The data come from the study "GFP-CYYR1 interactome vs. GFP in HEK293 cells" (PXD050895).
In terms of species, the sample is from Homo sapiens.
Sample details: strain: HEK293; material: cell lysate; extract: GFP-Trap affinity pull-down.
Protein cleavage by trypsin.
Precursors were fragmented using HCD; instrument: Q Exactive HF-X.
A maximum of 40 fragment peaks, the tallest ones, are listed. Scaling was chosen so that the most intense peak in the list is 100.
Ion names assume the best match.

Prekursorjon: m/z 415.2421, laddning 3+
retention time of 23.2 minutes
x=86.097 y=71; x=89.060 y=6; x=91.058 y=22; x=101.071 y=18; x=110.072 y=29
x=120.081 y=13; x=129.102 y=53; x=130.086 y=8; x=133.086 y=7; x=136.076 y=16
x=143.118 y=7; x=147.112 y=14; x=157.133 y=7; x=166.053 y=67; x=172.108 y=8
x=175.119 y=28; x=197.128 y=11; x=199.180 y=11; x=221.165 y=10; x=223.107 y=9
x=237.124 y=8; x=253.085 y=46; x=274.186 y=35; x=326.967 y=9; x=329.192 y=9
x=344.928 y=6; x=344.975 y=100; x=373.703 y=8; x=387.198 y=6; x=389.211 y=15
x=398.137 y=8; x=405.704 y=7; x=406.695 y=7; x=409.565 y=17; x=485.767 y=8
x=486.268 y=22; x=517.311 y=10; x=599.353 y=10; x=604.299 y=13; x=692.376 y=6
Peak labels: 175.119: y1; 274.186: y2; 389.211: y3; 517.311: y4; 486.268: b4; 599.353: b5; 485.767: b8^2; 409.565: precursor-17^3; 86.097: L/I immonium; 101.071: Q immonium
First choice: SRLELQKDVR (confidence 0.99)
Monoisotopic mass: 1242.7044 Da
Precursor error: +0.0 ppm
From protein: Structural maintenance of chromosomes protein 3 (SMC3, Q9UQE7)
Taxon: Homo sapiens
Precursor neutral mass: 1242.704 Da
Order taken from the database: S1-E4